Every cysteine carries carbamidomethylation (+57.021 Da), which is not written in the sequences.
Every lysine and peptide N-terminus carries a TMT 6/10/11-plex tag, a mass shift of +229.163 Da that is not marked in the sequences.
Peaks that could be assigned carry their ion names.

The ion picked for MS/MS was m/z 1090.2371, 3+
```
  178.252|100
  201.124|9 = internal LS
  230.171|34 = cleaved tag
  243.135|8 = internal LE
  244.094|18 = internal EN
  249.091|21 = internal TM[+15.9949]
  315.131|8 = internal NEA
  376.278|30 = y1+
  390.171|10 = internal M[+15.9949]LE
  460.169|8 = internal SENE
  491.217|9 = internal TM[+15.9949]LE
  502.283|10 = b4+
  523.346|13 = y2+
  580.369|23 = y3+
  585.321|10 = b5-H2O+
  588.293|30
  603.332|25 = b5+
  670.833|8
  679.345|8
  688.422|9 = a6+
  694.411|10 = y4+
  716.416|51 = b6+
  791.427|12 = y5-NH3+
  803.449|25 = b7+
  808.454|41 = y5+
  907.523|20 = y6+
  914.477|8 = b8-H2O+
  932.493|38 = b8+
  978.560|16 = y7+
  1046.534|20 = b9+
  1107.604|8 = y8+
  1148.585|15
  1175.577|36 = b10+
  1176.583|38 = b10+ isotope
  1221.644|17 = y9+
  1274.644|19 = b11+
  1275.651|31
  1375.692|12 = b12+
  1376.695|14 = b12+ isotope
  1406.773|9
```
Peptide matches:
- GGGTTLSENEVTM[+15.9949]LEVALNEAVNNGFK: 0.99
Calculated monoisotopic mass: 3267.6699 Da; Mass error: +6.0 ppm; Explained intensity: 76%; Protein: Putative anti-sigma regulatory factor, serine/threonine protein kinase (Dhaf_4432, B8FVN5); Taxon: Desulfitobacterium hafniense; Order not fixed by the main ion series: G1-T4, M13-L18

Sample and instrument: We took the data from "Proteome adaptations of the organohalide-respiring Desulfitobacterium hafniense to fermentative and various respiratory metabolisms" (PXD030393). Origin (species): Desulfitobacterium hafniense DCB-2. Recorded for this sample: strain: DCB-2; material: cells; extract: OFF-Gel peptide fraction; fraction: 01. The proteins had been digested by trypsin. Acquisition: HCD on Orbitrap Fusion Lumos.